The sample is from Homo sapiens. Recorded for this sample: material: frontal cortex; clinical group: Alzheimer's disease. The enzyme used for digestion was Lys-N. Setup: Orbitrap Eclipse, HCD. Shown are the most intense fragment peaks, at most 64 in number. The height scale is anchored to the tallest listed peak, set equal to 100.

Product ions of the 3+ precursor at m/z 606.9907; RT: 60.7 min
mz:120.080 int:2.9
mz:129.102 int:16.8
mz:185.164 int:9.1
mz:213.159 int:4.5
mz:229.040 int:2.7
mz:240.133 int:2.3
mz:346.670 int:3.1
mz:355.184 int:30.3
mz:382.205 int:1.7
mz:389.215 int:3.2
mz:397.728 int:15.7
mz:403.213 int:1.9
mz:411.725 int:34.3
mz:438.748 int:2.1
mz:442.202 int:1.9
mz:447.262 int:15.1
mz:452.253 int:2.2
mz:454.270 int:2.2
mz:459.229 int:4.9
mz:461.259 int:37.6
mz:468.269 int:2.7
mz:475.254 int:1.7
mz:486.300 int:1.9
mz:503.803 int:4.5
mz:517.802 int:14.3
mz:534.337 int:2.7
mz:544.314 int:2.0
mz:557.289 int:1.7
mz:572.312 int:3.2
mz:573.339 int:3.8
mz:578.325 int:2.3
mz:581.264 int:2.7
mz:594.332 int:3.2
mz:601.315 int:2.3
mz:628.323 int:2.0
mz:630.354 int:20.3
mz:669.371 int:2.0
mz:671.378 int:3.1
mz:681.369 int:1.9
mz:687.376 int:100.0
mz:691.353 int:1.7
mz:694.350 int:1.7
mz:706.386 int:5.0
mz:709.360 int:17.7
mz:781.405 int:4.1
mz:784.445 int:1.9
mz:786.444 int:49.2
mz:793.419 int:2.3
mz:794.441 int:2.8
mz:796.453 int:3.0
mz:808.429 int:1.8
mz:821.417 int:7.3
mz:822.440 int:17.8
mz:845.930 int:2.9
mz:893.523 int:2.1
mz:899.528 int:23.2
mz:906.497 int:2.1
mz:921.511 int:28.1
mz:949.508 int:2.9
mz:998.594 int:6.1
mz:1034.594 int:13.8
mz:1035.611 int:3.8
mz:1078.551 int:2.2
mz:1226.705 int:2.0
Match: KEAEGLLEKDGDFLVR (90%)
Formula: C80H131N21O27
Monoisotopic mass: 1817.9523 Da
Matched intensity: 7%
Precursor neutral mass: 1817.950 Da
Order not shown by the fragments: A3-E4, G5-L6, G11-D12, F13-R16
Explained peaks: {"y(4)": 534.337, "y(6)": 706.386, "y(7)": 821.417, "y(8)": 949.508, "y(8)²⁺": 475.254, "y(9)": 1078.551, "y(12)²⁺": 681.369, "y(14)²⁺": 781.405, "y(15)²⁺": 845.930, "b(6)": 628.323, "b(10)²⁺": 557.289, "b(2)-H2O": 240.133, "prec-NH3³⁺": 601.315, "immonium F": 120.080}
Apparently also in the isolation window: KSQIHDIVLVGGSTRIP (3+), giving y(4) 486.300, b(5) 594.332, y(6) 630.354, y(7) 687.376, b(6) 709.360, y(8) 786.444, b(7) 822.440, y(9) 899.528, b(8) 921.511, y(10) 998.594, b(9) 1034.594, y(12) 1226.705